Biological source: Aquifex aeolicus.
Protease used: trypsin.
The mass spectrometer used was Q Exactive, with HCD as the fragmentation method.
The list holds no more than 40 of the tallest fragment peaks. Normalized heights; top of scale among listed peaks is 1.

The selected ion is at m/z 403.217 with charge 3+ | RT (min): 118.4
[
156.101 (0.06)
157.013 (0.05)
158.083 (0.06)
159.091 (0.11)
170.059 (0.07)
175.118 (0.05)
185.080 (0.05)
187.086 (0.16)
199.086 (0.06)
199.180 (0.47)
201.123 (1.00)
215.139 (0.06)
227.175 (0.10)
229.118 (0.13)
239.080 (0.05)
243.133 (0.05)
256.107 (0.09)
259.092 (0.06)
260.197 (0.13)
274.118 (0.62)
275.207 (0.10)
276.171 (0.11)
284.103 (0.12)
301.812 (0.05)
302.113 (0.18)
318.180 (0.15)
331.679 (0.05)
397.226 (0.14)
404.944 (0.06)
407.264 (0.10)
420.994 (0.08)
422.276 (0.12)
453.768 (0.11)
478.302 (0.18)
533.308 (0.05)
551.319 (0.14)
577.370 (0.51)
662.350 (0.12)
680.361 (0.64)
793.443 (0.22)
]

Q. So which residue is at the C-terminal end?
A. That is lysine (K).

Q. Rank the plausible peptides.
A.
#1 DWLIEEFKK 99%

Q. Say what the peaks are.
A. 159.091 Imm-W, 199.180 internal-LI-CO, 215.139 internal-IE-CO, 227.175 internal-LI, 243.133 internal-IE, 259.092 internal-EE, 274.118 a(2), 275.207 y(2), 276.171 internal-FK, 284.103 b(2)-H2O, 302.113 b(2), 331.679 y(5)-H2O^2, 397.226 y(6)^2, 422.276 y(3), 453.768 y(7)^2, 533.308 y(4)-H2O, 551.319 y(4), 662.350 y(5)-H2O, 680.361 y(5), 793.443 y(6)

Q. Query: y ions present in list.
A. y2, y3, y4, y5, y6 and y7.

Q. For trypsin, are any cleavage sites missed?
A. Cleavage did not occur after K8; the total is 1.